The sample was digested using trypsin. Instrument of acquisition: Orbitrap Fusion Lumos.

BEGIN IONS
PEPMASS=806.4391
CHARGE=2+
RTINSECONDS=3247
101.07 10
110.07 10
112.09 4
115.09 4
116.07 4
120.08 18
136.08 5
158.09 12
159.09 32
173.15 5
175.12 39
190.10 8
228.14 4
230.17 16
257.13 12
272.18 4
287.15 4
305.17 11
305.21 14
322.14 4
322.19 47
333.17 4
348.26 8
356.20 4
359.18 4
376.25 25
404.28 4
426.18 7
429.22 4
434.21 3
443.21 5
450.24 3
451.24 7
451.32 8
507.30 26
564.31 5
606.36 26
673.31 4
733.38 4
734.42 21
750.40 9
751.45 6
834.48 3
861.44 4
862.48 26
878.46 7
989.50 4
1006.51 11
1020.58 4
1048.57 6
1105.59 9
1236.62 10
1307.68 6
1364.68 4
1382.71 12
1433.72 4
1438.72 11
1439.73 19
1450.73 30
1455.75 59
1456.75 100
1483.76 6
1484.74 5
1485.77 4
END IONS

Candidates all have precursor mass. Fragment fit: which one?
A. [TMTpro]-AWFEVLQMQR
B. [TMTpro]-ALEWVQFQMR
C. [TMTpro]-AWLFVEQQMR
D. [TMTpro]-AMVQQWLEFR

Choose D, [TMTpro]-AMVQQWLEFR.

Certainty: 0.99
Fragment assignments:
101.07 Imm-Q
112.09 Imm-R-NH3
120.08 Imm-F
158.09 y(1)-NH3
159.09 Imm-W
175.12 y(1)
228.14 internal VQ
257.13 internal QQ
305.17 y(2)-NH3
322.19 y(2)
348.26 a(1)
356.20 internal VQQ
359.18 internal MVQ
376.25 b(1)
429.22 internal WLE
434.21 y(3)-NH3
443.21 internal QQW
507.30 b(2)
564.31 y(4)
606.36 b(3)
733.38 y(5)-NH3
734.42 b(4)
750.40 y(5)
861.44 y(6)-NH3
862.48 b(5)
878.46 y(6)
989.50 y(7)-NH3
1006.51 y(7)
1048.57 b(6)
1105.59 y(8)
1236.62 y(9)